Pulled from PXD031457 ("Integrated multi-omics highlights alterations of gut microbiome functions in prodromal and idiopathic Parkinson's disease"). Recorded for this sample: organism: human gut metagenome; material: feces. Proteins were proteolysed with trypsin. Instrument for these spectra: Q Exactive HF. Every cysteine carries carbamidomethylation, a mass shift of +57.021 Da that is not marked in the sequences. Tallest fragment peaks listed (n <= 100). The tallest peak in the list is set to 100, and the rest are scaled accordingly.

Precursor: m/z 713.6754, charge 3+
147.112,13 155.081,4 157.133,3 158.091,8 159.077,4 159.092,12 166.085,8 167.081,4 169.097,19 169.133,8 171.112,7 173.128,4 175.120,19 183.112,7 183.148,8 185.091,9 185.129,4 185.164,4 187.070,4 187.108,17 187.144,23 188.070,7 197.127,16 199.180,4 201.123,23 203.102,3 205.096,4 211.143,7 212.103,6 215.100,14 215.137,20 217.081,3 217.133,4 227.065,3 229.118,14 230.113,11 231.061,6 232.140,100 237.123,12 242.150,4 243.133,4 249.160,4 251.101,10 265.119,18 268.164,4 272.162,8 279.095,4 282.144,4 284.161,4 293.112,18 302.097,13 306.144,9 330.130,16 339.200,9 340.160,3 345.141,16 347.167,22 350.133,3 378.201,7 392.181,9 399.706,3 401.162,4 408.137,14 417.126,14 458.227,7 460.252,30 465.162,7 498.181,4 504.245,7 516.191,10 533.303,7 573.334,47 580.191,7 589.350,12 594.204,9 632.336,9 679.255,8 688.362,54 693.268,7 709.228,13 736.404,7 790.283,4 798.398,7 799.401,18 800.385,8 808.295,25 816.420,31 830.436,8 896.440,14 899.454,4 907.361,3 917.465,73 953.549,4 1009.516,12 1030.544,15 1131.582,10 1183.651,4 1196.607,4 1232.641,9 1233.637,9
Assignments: {"y1+": 175.120, "y2+": 232.140, "y3+": 347.167, "y4+": 460.252, "y5+": 573.334, "y6+": 688.362, "y7+": 816.420, "y8+": 917.465, "y9+": 1030.544, "y10+": 1131.582, "y11+": 1232.641, "b2+": 215.100, "b3+": 330.130, "b4+": 401.162, "b5+": 516.191, "b6+": 679.255, "b7+": 808.295, "b8+": 907.361, "y1-NH3+": 158.091, "y7-H2O+": 798.398, "y7-NH3+": 799.401, "y7-H2O++": 399.706, "y8-H2O+": 899.454, "y16-H2O++": 896.440, "b5-H2O+": 498.181, "b7-H2O+": 790.283, "a2+": 187.108, "int DA-CO": 159.077, "int VT-CO": 173.128, "int VT-H2O": 183.112, "int TT-H2O": 185.091, "int DA": 187.070, "int TI-CO": 187.144, "int TI-H2O": 197.127, "int VT": 201.123, "int TT": 203.102, "int TQ-H2O": 212.103, "int TI": 215.137, "int EV": 229.118, "int TQ": 230.113, "int DD": 231.061, "int DY-CO": 251.101, "int YE-CO": 265.119, "int DY": 279.095, "int YE": 293.112, "int DDA": 302.097, "int TQD": 345.141, "int ADY": 350.133, "int YEV": 392.181, "int DYE": 408.137, "int DDAD": 417.126, "int ITQD": 458.227, "int DADY": 465.162, "y11+ isotope": 1233.637}
Potential peptides:
1) VDDADYEVTTITQDIIDGR (0.99)
Formula: C90H143N23O37
Calculated monoisotopic mass: 2138.0015 Da
Share of listed intensity explained: 73%
Bonds covered: 17 of 18
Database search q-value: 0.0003
Observed mass: 2138.004 Da